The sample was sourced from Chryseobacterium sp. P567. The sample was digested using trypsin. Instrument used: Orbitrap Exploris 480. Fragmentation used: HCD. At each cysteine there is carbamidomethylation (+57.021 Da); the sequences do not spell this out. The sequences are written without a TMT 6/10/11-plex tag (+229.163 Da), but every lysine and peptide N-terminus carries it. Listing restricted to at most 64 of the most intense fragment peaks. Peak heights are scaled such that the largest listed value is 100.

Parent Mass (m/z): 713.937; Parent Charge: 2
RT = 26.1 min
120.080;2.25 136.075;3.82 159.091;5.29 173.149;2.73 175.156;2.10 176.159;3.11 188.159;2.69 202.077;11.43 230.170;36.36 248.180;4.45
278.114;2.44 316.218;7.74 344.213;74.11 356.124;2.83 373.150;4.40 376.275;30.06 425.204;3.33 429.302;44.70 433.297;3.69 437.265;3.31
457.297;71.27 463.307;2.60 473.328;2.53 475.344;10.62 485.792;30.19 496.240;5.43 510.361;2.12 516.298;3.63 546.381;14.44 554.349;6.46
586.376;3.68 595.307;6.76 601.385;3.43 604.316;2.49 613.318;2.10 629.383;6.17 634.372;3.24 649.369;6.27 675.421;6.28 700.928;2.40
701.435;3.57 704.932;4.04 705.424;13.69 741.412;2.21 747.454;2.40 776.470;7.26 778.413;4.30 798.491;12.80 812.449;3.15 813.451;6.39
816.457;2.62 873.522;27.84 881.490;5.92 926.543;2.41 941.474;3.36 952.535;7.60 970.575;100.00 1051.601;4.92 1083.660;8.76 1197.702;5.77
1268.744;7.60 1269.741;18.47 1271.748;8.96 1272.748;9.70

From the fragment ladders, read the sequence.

Precursor m/z 713.937, charge 2+, neutral mass 1425.859 Da.

y ions: C-terminus first, starting mass water plus a proton (19.018):
y1 376.275: +357.257 = K(+229.16)
y2 475.344: +99.069 = V
y3 546.381: +71.037 = A
y4 675.421: +129.040 = E
y5 776.470: +101.049 = T
y6 873.522: +97.052 = P
y7 970.575: +97.053 = P
y8 1083.660: +113.085 = L/I
Subtracting the last y ion from MH+: 343.21 = N with the terminal +229.16

b series | from N-terminus | start H+ (1.007):
b1 344.213: +343.206 = N with the terminal +229.16
b2 457.297: +113.084 = L/I
b3 554.349: +97.052 = P
b? 881.490: +327.141 = a stretch that the mass alone does not identify
b? 952.535: +71.045 = A
b? 1051.601: +99.066 = V
From the last b ion to the whole peptide (MH+ - H2O): 357.26 = K(+229.16)

The peptide matched here is NLPPTEAVK; its mass is calculated as 1425.860 Da. Telling L from I takes more than these masses.

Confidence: 99%
Interpreted peaks:
ion	m/z
cleaved tag	230.170
a1	316.218
b1	344.213
y1	376.275
internal PPTE	425.204
a2	429.302
y6++	437.265
b2	457.297
y2	475.344
y7++	485.792
internal PPTEA	496.240
y3	546.381
b3	554.349
internal PPTEAV	595.307
b4-NH3	634.372
y4	675.421
p-H2O++	704.932
p-NH3++	705.424
y5	776.470
y6	873.522
b6	881.490
b7	952.535
y7	970.575
b8	1051.601
y8	1083.660